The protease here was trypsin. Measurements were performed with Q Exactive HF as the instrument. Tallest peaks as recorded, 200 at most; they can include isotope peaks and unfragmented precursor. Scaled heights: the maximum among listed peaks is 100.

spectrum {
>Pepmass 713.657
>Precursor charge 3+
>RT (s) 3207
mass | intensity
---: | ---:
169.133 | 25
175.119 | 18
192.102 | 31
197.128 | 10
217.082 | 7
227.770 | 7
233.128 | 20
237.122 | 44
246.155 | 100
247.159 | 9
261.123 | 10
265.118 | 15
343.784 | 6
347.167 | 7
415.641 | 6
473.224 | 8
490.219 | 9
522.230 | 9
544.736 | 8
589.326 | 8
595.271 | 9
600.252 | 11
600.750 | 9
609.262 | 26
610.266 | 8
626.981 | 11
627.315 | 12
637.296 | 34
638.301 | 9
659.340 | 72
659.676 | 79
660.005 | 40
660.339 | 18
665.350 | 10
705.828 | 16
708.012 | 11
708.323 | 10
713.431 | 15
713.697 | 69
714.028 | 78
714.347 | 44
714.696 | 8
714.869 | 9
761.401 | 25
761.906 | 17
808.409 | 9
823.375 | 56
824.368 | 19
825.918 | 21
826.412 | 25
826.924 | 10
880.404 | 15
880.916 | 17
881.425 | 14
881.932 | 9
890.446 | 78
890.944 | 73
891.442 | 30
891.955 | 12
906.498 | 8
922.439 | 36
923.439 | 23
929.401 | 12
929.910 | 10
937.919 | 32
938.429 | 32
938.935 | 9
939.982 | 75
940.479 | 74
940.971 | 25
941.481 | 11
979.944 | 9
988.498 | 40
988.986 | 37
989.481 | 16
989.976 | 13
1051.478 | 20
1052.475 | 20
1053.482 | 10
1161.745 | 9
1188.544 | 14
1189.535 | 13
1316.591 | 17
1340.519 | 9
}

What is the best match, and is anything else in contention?
YTDSNNKQHEVWFEDAR, probability 0.99

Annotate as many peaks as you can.
246.16 = y2 | 823.38 = y6 | 237.12 = a2 | 922.44 = y7 | 637.30 = y5 | 937.92 = y15^2 | 609.26 = b10^2 | 923.44 = y7 M+1 | 1052.48 = y8 M+1 | 1051.48 = y8 | 175.12 = y1 | 1316.59 = b11 | 880.40 = y14^2 | 265.12 = b2 | 1188.54 = y9 | 929.40 = y15-NH3^2 | 600.25 = b10-H2O^2 | 1053.48 = y8 M+2 | 929.91 = y15-NH3^2 M+1 | 490.22 = y4 | 638.30 = y5 M+1 | 979.94 = y16-NH3^2 | 247.16 = y2 M+1 | 600.75 = b10-H2O^2 M+1 | 544.74 = b9^2 | 217.08 = TD internal

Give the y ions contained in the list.
y1, y2, y4, y5, y6, y7, y8, y9, y14 and y15.

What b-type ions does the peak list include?
b2, b9, b10 and b11.